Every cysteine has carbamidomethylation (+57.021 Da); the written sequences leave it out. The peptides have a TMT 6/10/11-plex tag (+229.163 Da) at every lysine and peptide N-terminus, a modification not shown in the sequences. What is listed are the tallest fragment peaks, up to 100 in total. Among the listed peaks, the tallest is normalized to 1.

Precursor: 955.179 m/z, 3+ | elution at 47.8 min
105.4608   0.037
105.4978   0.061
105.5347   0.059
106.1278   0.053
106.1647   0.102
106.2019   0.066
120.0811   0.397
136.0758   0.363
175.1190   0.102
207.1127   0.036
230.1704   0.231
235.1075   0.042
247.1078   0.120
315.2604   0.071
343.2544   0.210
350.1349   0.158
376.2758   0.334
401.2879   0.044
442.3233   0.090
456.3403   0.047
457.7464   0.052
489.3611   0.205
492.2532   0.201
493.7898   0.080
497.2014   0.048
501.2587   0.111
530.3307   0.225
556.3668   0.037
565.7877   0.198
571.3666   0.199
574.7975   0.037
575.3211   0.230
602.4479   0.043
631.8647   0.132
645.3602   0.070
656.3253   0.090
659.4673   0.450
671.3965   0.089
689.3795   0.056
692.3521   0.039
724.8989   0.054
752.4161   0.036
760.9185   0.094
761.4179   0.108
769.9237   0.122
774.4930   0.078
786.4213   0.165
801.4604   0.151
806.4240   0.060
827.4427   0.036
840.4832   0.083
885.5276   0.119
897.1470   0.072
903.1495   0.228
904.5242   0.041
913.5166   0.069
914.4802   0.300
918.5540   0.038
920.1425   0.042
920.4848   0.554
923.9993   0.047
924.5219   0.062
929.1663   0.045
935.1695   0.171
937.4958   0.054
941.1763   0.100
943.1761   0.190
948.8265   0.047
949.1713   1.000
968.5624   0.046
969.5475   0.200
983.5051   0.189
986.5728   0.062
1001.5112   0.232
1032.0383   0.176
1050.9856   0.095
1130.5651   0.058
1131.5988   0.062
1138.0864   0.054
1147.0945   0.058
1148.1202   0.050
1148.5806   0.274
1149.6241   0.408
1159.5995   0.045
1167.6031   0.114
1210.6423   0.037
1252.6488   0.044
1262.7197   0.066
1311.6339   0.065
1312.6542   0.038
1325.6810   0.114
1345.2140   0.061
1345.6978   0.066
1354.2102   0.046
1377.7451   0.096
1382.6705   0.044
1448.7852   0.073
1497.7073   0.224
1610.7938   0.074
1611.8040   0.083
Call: LLDSFIYEDQIRPQDRDELLR - secure
Molecular formula: C124[13C]4H204N33[15N]O40; Calculated mass: 2862.5079 Da; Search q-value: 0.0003; Protein: Band 3 anion transport protein (Slc4a1, P23562); Position in protein: 149-169; Organism: Rattus norvegicus; Residues whose order the peaks leave open: S4-I6, Y7-E8, Q10-D15
Interpreted peaks: y1 = 175.1190 | y3 = 401.2879 | y4 = 530.3307 | y5 = 645.3602 | y6 = 801.4604 | y12++ = 769.9237 | y13++ = 827.4427 | y18++ = 1147.0945 | b1 = 343.2544 | b2 = 456.3403 | b3 = 571.3666 | b6 = 918.5540 | b8 = 1210.6423 | b9 = 1325.6810 | b15++ = 1032.0383 | b17++ = 1167.6031 | b20++ = 1345.2140 | y12-H2O++ = 760.9185 | y12-NH3++ = 761.4179 | y18-H2O++ = 1138.0864 | a1 = 315.2604 | precursor-H2O+++ = 949.1713 | int. DSF = 350.1349 | imm. F = 120.0811 | imm. Y = 136.0758 | whole tag = 230.1704

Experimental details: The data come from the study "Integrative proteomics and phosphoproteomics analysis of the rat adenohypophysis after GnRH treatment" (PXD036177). Source species: Rattus norvegicus. The sample: material: adenohypophysis; multiplexed conditions: negative control and GnRH (gonadorelin) treated. Protease: trypsin. Instrument: Q Exactive HF, HCD.